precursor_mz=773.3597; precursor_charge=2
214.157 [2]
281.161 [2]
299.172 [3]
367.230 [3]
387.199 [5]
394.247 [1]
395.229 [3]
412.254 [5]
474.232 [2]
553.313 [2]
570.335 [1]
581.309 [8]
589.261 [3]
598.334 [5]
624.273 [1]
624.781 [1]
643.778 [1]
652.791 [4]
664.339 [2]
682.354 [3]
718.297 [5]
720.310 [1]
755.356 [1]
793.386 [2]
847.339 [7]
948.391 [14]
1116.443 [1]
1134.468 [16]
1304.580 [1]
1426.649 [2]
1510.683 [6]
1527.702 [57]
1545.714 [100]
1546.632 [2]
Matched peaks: y3+ (387.199), y4+ (474.232), y5+ (589.261), y6+ (718.297), y7+ (847.339), y8+ (948.391), y9+ (1134.468), y10++ (624.273), y11+ (1304.580), y11++ (652.791), b3+ (299.172), b4+ (412.254), b5+ (598.334), y9-H2O+ (1116.443), y11-H2O++ (643.778), b3-H2O+ (281.161), b4-H2O+ (394.247), b4-NH3+ (395.229), b5-NH3+ (581.309), b6-NH3+ (682.354), a2+ (214.157), precursor+ (1545.714)
Proposed sequence: QIGLWTEEDSPDR
P(correct): 99%
Competing matches: none close
Modified residues: none; Elemental formula: C66H100N18O25; Precursor error: -3.8 ppm; Cleavages seen: 9 of 12; Taxon: Akkermansia muciniphila

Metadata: The sample was obtained from Akkermansia muciniphila ATCC BAA-835. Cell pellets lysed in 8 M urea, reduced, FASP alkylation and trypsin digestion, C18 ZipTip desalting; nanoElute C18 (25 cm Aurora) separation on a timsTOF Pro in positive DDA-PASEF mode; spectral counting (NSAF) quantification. Experimental condition: strain: ATCC BAA-835; treatment: monoculture; medium: BHI base medium; material: cell pellet; time: 24 h. For digestion, trypsin was used. Instrument: timsTOF Pro.